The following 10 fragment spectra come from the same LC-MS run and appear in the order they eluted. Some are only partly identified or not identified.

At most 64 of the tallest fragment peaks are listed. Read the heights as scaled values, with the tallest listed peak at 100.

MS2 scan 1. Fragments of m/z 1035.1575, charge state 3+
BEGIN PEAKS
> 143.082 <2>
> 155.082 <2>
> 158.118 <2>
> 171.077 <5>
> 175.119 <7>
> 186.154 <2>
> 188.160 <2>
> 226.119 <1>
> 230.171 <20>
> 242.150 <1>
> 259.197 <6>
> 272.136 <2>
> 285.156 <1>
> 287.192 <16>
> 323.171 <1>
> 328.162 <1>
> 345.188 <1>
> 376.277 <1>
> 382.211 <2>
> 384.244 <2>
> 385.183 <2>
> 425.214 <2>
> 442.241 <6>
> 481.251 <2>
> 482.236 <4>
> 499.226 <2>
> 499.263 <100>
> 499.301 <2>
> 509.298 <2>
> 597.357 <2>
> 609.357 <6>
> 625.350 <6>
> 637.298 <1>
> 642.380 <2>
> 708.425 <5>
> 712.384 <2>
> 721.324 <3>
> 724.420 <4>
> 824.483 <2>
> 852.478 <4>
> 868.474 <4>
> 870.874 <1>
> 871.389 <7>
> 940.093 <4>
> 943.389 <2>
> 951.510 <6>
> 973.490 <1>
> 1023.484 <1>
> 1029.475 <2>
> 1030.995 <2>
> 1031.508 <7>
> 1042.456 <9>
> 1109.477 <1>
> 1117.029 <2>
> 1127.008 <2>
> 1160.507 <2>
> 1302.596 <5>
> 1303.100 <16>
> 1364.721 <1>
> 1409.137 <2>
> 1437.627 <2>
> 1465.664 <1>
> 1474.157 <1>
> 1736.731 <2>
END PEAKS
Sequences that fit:
* (+229.16)-GPPGAVGSP(+15.99)GVNGAP(+15.99)GEAGRDGNP(+15.99)GSDGPP(+15.99)GR (doubtful, 15%)
* (+229.16)-GPP(+15.99)GAVGSPGVNGAP(+15.99)GEAGRDGNP(+15.99)GSDGPP(+15.99)GR (doubtful, 15%)
Labelled peaks for the first candidate: {"499.263": "y5", "230.171": "tag ion", "287.192": "b1", "1303.100": "b27++", "1042.456": "y11", "1031.508": "b21++", "175.119": "y1", "871.389": "y9", "609.357": "b5", "442.241": "y4", "259.197": "a1", "171.077": "int. P(+15.99)G", "708.425": "b6", "852.478": "b8", "482.236": "y5-NH3", "721.324": "y15++", "382.211": "int. PGAVG", "425.214": "y4-NH3", "1029.475": "parent-NH3+++", "155.082": "int. PG", "143.082": "int. P(+15.99)G-CO", "1409.137": "y31++", "272.136": "int. RD", "384.244": "b2", "824.483": "a8", "345.188": "y3", "285.156": "int. GAVG", "328.162": "y3-NH3", "323.171": "int. PPGA", "870.874": "y18++", "226.119": "int. PGA"}

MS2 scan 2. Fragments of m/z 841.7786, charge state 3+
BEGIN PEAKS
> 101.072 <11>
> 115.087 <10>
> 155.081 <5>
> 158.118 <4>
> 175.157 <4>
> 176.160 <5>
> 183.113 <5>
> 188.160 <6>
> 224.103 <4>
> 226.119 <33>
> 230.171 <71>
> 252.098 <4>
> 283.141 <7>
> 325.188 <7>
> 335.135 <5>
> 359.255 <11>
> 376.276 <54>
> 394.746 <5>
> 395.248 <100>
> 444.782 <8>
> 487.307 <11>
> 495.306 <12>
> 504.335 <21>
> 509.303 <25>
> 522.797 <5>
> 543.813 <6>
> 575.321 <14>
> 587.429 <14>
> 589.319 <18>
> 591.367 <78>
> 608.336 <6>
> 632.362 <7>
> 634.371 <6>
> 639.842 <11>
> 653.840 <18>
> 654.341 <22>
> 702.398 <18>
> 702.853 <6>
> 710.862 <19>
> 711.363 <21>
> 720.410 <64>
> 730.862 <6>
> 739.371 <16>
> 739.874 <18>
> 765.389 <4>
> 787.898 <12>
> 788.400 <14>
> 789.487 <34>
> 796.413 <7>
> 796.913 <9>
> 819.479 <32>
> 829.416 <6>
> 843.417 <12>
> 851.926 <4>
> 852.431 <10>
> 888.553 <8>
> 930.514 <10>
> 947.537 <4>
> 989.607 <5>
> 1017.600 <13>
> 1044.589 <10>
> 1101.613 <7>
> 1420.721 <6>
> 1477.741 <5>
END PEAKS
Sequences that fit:
* (+229.16)-K(+229.16)SDVEC(+57.02)ENGPQVESQK(+229.16) isolated at M+2 (confident, 99%)
Cleavages seen: 14 of 15; Residues the ladder does not order: S2-D3
Labelled peaks: {"395.248": "b3++", "591.367": "y3", "230.171": "tag ion", "720.410": "y4", "376.276": "y1", "789.487": "b3", "226.119": "int. PQ", "819.479": "y5", "509.303": "b5++", "654.341": "b7++ 13C", "711.363": "b8++ 13C", "504.335": "y2", "710.862": "b8++", "702.398": "y4-H2O", "653.840": "b7++", "589.319": "b6++", "739.874": "b9++ 13C", "739.371": "b9++", "788.400": "b10++ 13C", "587.429": "b1", "1017.600": "b5", "787.898": "b10++", "843.417": "b11-NH3++", "487.307": "y2-NH3", "101.072": "imm. Q", "1044.589": "y7", "852.431": "b11++ 13C", "930.514": "y6-NH3", "444.782": "b4++", "888.553": "b4", "1101.613": "y8", "283.141": "int. GPQ", "325.188": "int. PQV", "730.862": "b9-NH3++", "608.336": "y9++", "1420.721": "b8", "155.081": "int. GP", "1477.741": "b9", "989.607": "a5", "522.797": "y7++", "851.926": "b11++", "947.537": "y6"}

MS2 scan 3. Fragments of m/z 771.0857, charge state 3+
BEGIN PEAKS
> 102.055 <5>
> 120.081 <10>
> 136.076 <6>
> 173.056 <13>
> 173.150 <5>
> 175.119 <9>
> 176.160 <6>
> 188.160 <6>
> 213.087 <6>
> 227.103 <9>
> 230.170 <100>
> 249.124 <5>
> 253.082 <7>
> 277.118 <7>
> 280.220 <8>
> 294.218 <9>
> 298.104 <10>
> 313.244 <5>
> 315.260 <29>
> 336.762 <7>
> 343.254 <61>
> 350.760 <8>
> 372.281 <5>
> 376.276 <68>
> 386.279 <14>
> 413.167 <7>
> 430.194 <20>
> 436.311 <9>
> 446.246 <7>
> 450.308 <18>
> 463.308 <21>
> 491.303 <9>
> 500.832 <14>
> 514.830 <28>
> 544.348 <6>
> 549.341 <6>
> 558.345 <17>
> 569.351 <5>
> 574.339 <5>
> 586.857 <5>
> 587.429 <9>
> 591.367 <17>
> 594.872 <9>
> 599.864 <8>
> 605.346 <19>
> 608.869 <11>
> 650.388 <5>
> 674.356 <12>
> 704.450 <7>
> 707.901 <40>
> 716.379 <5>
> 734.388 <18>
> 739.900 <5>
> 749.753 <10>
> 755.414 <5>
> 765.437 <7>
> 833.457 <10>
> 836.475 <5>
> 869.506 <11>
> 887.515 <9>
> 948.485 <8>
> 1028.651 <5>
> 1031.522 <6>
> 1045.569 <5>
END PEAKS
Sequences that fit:
* (+229.16)-K(+229.16)LAQESTM(+15.99)DVENDK(+229.16) (confident, 99%)
Precursor mass error: +0.3 ppm; Cleavages seen: 13 of 13; From protein: Myosin-1 (Myh1, Q5SX40); Residues the ladder does not order: none
Labelled peaks: {"230.170": "tag ion", "376.276": "y1", "514.830": "b5++", "605.346": "y3", "450.308": "b4++", "734.388": "y4", "558.345": "b6++", "386.279": "b3++", "608.869": "b7++", "833.457": "y5", "749.753": "parent-CH4SO+++", "587.429": "b1", "491.303": "y2", "294.218": "b1++", "599.864": "b7-H2O++", "350.760": "b2++", "948.485": "y6", "549.341": "b6-H2O++", "1031.522": "y7-CH4SO", "102.055": "imm. E", "739.900": "b9++", "716.379": "y4-H2O", "1028.651": "b5"}

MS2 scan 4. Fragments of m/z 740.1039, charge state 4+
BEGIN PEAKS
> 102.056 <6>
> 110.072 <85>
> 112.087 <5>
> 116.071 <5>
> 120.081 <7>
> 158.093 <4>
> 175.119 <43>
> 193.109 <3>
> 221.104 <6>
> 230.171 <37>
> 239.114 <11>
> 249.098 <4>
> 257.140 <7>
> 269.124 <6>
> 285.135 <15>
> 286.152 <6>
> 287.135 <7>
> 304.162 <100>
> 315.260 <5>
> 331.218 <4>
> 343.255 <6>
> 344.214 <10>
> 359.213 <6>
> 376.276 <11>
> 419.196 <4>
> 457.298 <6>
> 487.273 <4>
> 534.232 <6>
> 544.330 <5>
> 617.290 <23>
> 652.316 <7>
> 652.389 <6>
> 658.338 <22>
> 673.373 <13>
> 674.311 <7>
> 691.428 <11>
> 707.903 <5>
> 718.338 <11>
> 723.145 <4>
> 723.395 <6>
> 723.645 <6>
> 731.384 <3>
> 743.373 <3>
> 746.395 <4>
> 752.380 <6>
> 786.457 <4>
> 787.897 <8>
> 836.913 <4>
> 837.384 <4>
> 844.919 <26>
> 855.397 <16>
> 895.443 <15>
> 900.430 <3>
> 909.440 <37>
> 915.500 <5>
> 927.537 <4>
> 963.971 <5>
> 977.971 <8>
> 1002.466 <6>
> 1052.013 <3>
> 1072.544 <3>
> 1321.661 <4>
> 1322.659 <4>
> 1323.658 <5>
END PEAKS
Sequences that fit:
* (+229.16)-NLSELEREDSTANEHFHTPTDER isolated at M+1 (confident, 99%)
Cleavages seen: 17 of 22; Residues the ladder does not order: R7-D9, S10-T11, P19-D21
Labelled peaks: {"304.162": "y2", "110.072": "imm. H", "175.119": "y1", "909.440": "b14++", "230.171": "tag ion", "844.919": "b13++", "617.290": "y5", "658.338": "b9++", "855.397": "y7", "285.135": "int. HF", "673.373": "b4", "718.338": "y6", "239.114": "int. HT", "344.214": "b1", "787.897": "b12++", "977.971": "b15++", "287.135": "y2-NH3", "257.140": "int. HF-CO", "652.316": "b15+++", "120.081": "imm. F", "457.298": "b2", "102.056": "imm. E", "221.104": "int. HT-H2O", "752.380": "b11++", "1002.466": "y8", "286.152": "y2-H2O", "112.087": "imm. R-NH3", "544.330": "b3", "915.500": "b6", "786.457": "b5", "158.093": "y1-NH3", "837.384": "y7-H2O", "743.373": "b11-H2O++", "900.430": "b14-H2O++"}

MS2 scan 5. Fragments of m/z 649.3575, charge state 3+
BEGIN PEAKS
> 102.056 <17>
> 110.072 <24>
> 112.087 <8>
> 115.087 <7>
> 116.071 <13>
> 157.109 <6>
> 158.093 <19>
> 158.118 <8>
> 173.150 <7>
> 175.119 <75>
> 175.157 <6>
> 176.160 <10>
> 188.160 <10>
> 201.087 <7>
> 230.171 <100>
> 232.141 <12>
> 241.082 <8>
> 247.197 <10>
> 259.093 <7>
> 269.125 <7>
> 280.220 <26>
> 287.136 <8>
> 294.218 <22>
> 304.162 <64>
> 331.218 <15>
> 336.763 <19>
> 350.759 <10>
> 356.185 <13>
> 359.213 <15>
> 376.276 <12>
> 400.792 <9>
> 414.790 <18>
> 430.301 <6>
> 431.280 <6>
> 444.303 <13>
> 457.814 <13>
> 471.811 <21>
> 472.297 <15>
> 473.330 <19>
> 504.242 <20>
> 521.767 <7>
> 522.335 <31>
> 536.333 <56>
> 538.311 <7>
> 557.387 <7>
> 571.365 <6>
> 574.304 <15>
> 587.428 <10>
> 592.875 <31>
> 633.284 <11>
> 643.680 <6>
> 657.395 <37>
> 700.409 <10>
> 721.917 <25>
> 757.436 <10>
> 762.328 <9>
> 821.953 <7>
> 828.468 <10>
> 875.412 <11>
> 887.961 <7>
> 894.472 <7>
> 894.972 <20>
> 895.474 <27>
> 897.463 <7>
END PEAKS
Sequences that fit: unassigned

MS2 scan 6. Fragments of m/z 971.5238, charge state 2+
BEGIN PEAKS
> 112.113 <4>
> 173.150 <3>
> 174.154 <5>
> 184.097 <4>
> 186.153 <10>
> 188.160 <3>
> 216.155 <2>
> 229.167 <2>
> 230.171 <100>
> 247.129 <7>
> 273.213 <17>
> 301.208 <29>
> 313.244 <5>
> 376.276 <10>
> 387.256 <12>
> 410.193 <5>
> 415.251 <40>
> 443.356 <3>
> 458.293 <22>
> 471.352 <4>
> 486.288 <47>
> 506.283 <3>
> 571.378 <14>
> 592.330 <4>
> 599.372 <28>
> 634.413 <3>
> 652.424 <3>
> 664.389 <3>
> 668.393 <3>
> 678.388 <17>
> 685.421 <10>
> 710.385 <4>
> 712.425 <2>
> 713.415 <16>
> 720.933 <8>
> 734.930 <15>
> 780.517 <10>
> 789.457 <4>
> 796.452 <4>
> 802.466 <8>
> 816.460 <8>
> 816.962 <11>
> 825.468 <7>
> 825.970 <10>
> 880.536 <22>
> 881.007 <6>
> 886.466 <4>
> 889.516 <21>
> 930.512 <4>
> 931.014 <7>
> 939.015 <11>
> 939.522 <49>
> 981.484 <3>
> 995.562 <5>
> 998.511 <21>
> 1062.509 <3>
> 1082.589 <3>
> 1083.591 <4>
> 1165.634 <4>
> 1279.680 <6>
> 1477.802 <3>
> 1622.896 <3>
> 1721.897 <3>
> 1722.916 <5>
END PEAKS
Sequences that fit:
* (+229.16)-ANAINM(+15.99)SDK(+100.02)LYK(+229.16) (fairly confident, 90%)
Precursor mass error: +2.4 ppm; Cleavages seen: 10 of 11; From protein: Nebulin (Neb, A0A571BF58); Residues the ladder does not order: L10-Y11
Labelled peaks: {"230.171": "tag ion", "939.522": "parent-CH4SO++", "486.288": "b3", "415.251": "b2", "301.208": "b1", "599.372": "b4", "458.293": "a3", "880.536": "y4", "998.511": "b8-CH4SO", "273.213": "a1", "713.415": "b5", "571.378": "a4", "387.256": "a2", "685.421": "a5", "376.276": "y1", "1279.680": "y8-CH4SO", "995.562": "y5", "1165.634": "y7-CH4SO", "796.452": "b6-CH4SO", "634.413": "y3-H2O", "1062.509": "b8", "1082.589": "y6", "652.424": "y3"}

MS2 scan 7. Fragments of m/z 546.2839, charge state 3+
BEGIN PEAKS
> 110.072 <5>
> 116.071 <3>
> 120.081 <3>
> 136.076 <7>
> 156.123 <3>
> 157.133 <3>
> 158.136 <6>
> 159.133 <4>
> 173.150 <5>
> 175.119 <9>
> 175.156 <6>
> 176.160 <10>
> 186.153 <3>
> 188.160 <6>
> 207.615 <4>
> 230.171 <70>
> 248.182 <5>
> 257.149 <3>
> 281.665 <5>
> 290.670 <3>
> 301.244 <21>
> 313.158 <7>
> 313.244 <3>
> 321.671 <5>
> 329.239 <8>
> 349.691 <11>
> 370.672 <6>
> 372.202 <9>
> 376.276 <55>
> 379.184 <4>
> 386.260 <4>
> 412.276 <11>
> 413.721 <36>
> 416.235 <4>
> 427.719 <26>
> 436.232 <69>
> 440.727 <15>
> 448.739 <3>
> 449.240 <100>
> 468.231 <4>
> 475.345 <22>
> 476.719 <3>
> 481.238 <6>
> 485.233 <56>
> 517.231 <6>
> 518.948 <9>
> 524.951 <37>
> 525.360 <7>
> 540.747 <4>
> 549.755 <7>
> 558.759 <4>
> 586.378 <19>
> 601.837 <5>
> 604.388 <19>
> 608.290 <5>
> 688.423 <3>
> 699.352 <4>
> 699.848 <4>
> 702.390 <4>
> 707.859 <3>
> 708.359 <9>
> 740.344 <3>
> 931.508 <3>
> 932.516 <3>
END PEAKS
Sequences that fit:
* (+229.16)-VM(+15.99)IYQDEVK(+229.16) with a calcium ion in place of two protons (+37.947 Da); the site is not settled (fairly confident, 90%)
From protein: Caveolae-associated protein 1 (Cavin1, O54724)
Labelled peaks: {"230.171": "tag ion", "376.276": "y1", "524.951": "parent-CH4SO+++", "475.345": "y2", "301.244": "a1", "412.276": "b2-CH4SO", "329.239": "b1", "313.158": "y3-NH3++", "136.076": "imm. Y", "525.360": "b3-CH4SO", "370.672": "y4-NH3++", "321.671": "y3++", "379.184": "y4++", "688.423": "b4-CH4SO", "932.516": "b6-CH4SO 13C", "931.508": "b6-CH4SO"}

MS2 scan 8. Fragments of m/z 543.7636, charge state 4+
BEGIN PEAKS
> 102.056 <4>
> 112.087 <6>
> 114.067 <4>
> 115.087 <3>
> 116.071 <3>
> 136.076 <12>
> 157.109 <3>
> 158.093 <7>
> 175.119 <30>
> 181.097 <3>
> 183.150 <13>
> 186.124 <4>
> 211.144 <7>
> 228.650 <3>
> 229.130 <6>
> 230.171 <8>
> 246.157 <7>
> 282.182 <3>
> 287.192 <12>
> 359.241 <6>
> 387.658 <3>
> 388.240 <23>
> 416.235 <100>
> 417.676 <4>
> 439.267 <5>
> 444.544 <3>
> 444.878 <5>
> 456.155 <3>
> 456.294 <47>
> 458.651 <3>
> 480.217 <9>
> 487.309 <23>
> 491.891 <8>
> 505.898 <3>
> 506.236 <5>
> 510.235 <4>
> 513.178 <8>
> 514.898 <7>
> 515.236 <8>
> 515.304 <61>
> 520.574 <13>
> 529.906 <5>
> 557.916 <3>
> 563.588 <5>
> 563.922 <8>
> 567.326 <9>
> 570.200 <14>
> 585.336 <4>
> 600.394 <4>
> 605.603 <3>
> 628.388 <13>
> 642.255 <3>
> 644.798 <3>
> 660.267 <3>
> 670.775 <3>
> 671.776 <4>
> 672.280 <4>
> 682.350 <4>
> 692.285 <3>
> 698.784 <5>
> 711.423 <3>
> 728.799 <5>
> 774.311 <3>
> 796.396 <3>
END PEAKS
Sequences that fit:
* (+229.16)-GEVITTYC(+57.02)PANNEPIAR, carrying a calcium ion in place of two protons (+37.947 Da) at an undetermined site (fairly confident, 90%)
From protein: Alpha-aminoadipic semialdehyde dehydrogenase (Aldh7a1, Q9DBF1)
Labelled peaks: {"416.235": "b2", "515.304": "b3", "456.294": "y4", "175.119": "y1", "487.309": "a3", "388.240": "a2", "628.388": "b4", "183.150": "int. PI-CO", "136.076": "imm. Y", "287.192": "b1", "230.171": "tag ion", "246.157": "y2", "158.093": "y1-NH3", "211.144": "int. PI", "229.130": "y2-NH3", "112.087": "imm. R-NH3", "359.241": "y3", "439.267": "y4-NH3", "672.280": "y11++ 13C", "510.235": "y9++", "102.056": "imm. E", "671.776": "y11++", "600.394": "a4", "417.676": "y7-NH3++", "282.182": "int. PIA", "157.109": "y1-H2O", "228.650": "y4++", "711.423": "b5-H2O"}

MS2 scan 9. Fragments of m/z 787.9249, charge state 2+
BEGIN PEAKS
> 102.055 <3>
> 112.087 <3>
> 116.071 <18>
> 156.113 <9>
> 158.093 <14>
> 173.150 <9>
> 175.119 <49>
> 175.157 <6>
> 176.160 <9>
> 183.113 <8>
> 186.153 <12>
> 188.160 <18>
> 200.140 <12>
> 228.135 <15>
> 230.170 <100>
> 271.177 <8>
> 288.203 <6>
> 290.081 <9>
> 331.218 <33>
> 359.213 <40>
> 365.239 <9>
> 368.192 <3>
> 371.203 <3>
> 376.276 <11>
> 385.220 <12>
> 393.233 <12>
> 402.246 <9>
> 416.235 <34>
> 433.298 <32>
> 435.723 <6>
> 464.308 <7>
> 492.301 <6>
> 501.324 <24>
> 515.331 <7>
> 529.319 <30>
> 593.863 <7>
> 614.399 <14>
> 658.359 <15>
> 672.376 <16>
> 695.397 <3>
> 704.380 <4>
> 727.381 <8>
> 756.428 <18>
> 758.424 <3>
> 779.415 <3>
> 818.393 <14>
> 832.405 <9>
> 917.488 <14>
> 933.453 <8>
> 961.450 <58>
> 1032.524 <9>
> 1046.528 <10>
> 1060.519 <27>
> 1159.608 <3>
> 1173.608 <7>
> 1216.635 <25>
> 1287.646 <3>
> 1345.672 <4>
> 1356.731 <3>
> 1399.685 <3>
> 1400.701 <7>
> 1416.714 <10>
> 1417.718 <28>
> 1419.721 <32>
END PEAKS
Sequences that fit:
* (+229.16)-EGIEC(+57.02)E(+14.02)VINLR (fairly confident, 90%)
Precursor mass error: +1.0 ppm; Cleavages seen: 10 of 10; From protein: Pyruvate dehydrogenase E1 component subunit beta, mitochondrial (Pdhb, Q9D051); Residues the ladder does not order: none
Labelled peaks: {"230.170": "tag ion", "961.450": "b6", "175.119": "y1", "359.213": "b1", "416.235": "b2", "331.218": "a1", "529.319": "b3", "1060.519": "b7", "1216.635": "y10", "501.324": "a3", "228.135": "int. IN", "658.359": "b4", "614.399": "y5", "818.393": "b5", "917.488": "y7", "158.093": "y1-NH3", "385.220": "y3-NH3", "200.140": "int. IN-CO", "1046.528": "y8", "402.246": "y3", "1032.524": "a7", "290.081": "int. EC(+57.02)", "271.177": "y2-NH3", "933.453": "a6", "515.331": "y4", "1173.608": "b8", "288.203": "y2", "779.415": "parent-NH3++", "1159.608": "y9", "1287.646": "b9", "112.087": "imm. R-NH3", "102.055": "imm. E"}

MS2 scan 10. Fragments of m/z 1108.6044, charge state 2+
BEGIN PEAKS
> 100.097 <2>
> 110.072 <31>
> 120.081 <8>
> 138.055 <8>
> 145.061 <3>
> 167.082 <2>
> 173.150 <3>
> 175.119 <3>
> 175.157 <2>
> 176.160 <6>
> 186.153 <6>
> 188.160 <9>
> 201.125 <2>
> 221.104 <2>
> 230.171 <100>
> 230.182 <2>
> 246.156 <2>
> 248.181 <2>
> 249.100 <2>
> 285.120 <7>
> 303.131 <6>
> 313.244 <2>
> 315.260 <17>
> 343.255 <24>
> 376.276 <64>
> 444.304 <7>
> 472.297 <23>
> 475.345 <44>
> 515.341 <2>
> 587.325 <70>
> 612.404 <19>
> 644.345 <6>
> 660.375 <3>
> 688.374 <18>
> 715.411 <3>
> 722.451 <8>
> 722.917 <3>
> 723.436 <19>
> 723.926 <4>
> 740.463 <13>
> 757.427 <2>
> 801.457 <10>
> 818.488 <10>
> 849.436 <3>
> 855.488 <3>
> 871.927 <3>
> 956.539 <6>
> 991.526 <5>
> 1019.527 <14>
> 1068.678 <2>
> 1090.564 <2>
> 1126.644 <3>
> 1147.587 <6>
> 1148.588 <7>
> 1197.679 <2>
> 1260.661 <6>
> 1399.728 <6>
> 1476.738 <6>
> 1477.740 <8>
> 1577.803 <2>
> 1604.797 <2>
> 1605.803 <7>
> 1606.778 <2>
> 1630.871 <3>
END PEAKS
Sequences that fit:
* (+229.16)-LEDTLW(+31.99)AGLTDQHVK(+229.16) (fairly confident, 90%)
Precursor mass error: +2.3 ppm; Cleavages seen: 14 of 14; From protein: 3-ketoacyl-CoA thiolase, mitochondrial (Acaa2, Q8BWT1); Residues the ladder does not order: none
Labelled peaks: {"230.171": "tag ion", "587.325": "b3", "376.276": "y1", "475.345": "y2", "110.072": "imm. H", "343.255": "b1", "472.297": "b2", "723.436": "y4-NH3", "612.404": "y3", "688.374": "b4", "315.260": "a1", "1019.527": "b6", "740.463": "y4", "801.457": "b5", "1477.740": "b11 13C", "722.451": "y4-H2O", "444.304": "a2", "1148.588": "b8 13C", "956.539": "y6", "1476.738": "b11", "1260.661": "b9", "1147.587": "b8", "991.526": "a6", "855.488": "y5", "1126.644": "y8", "660.375": "a4", "1090.564": "b7", "1604.797": "b12", "1197.679": "y9"}

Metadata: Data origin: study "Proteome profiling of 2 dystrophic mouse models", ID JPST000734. The sample analysed here came from Mus musculus. Sample details: strain: C57BL/6 background; material: tibialis anterior muscle; health: mixed: healthy and Duchenne muscular dystrophy models; time: 16 weeks of age; multiplexed genotypes: wild type, mdx, mdx52 (3 mice each); fraction: IEF fraction 46. Digested with trypsin. MS instrument: Q Exactive | fragmentation: HCD.